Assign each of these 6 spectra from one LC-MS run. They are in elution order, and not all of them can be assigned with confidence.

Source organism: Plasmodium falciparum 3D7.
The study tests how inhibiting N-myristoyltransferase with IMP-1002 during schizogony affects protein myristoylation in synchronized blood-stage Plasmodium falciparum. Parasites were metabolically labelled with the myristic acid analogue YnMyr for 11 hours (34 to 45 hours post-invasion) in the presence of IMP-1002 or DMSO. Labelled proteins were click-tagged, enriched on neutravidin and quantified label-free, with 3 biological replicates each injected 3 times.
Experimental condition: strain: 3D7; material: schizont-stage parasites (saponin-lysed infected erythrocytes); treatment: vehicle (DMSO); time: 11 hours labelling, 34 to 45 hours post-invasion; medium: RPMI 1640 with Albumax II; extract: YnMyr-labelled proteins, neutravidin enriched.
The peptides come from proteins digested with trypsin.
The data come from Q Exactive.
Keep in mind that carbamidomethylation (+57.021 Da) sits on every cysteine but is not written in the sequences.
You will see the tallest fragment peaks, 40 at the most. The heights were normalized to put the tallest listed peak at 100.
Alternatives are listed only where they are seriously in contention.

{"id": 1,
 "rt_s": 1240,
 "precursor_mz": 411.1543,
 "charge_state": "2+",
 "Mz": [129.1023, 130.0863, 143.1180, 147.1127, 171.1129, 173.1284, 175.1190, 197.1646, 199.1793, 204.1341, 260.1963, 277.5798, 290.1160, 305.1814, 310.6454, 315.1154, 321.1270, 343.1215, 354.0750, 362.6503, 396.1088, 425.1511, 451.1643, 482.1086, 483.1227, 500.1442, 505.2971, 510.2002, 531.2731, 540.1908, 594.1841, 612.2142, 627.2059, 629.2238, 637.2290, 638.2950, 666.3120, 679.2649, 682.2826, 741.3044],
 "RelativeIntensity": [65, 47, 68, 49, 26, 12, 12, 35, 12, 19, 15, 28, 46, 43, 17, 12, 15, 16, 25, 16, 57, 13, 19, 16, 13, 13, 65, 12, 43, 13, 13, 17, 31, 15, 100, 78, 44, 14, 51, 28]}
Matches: unknown

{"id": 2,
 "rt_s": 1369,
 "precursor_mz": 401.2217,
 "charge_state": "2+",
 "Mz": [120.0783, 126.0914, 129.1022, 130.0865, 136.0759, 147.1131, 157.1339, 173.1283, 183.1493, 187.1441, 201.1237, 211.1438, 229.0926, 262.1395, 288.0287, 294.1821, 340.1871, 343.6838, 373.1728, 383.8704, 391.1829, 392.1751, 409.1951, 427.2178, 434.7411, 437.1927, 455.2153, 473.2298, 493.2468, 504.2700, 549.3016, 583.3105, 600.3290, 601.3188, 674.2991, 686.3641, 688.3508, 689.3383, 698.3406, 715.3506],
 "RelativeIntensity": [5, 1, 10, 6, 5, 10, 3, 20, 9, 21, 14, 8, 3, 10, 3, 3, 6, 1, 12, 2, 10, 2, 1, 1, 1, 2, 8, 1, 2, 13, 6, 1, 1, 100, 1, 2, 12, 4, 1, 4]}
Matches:
- ISPIEDK: 99%
Mods: none; Molecular formula: C35H60N8O13; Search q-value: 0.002; Order not fixed by the main ion series: none
Explained peaks:
147.1131 y(1) +K
262.1395 y(2) +D
391.1829 y(3) +E
504.2700 y(4) +I
601.3188 y(5) +P
688.3508 y(6) +S
201.1237 b(2) +IS
129.1022 y(1)-H2O
130.0865 y(1)-NH3
373.1728 y(3)-H2O
583.3105 y(5)-H2O
173.1283 a(2)
183.1493 PI-CO internal
211.1438 PI internal
340.1871 PIE internal
427.2178 SPIE internal
455.2153 PIED internal

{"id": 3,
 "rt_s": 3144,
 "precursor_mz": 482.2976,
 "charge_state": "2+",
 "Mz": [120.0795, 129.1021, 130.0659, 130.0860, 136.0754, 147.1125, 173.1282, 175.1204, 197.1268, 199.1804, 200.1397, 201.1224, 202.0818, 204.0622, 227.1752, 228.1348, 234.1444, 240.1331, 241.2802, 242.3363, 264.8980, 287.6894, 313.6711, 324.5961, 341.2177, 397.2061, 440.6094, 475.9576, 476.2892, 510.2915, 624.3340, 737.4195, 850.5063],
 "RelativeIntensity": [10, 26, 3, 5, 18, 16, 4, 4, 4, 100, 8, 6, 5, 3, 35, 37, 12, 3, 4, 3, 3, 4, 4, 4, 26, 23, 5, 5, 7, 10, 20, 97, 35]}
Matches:
- ILLNIYSK: 95%
Mods: none; Molecular formula: C46H78N10O12; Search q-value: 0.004; Order not fixed by the main ion series: none
Explained peaks:
147.1125 y(1) +K
234.1444 y(2) +S
397.2061 y(3) +Y
510.2915 y(4) +I
624.3340 y(5) +N
737.4195 y(6) +L
850.5063 y(7) +L
227.1752 b(2) +IL
129.1021 y(1)-H2O
130.0860 y(1)-NH3
199.1804 a(2)
200.1397 LN-CO internal
228.1348 LN internal
341.2177 LLN internal
136.0754 immonium Y

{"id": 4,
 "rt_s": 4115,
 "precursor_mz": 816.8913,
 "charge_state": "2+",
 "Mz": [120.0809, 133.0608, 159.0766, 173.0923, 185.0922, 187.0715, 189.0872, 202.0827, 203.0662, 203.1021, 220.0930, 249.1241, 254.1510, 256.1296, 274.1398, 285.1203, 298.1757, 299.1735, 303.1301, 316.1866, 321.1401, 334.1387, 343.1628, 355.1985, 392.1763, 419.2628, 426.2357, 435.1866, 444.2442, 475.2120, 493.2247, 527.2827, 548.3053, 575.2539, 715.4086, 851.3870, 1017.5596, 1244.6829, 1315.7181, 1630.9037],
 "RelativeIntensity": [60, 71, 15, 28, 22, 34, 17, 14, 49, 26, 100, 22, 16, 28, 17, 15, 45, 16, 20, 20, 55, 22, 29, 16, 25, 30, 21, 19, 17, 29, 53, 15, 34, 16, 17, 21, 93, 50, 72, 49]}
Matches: unknown
A peptide near this m/z would explain some peaks: TTIANINELIEGSKK (2+, m/z 815.95): b(2) 203.1021, b(3) 316.1866, y(4) 419.2628, y(5) 548.3053, y(9) 1017.5596, y(11) 1244.6829, y(12) 1315.7181

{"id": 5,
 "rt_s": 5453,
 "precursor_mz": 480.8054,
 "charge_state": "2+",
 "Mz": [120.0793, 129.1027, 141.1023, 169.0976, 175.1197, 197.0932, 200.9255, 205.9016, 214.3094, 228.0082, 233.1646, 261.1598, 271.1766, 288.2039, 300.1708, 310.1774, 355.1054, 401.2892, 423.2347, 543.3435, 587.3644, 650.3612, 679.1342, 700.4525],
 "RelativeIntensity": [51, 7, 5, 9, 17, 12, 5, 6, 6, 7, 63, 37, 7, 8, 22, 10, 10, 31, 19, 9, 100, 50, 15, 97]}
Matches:
- LFLWIIR: 95%
Mods: none; Molecular formula: C50H77N11O8; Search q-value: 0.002; Order not fixed by the main ion series: L1-F2
Explained peaks:
175.1197 y(1) +R
288.2039 y(2) +I
401.2892 y(3) +I
587.3644 y(4) +W
700.4525 y(5) +L
261.1598 b(2) +LF
271.1766 y(2)-NH3
233.1646 a(2)
300.1708 LW internal
120.0793 immonium F

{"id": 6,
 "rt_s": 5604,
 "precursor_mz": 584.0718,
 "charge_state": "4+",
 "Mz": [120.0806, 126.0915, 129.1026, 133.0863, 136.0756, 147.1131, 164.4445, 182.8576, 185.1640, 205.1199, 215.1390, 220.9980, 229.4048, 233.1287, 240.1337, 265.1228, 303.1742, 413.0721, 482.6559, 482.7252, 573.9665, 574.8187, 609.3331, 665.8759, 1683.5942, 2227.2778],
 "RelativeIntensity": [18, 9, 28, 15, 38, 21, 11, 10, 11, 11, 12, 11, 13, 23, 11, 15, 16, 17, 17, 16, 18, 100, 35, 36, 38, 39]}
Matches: no confident match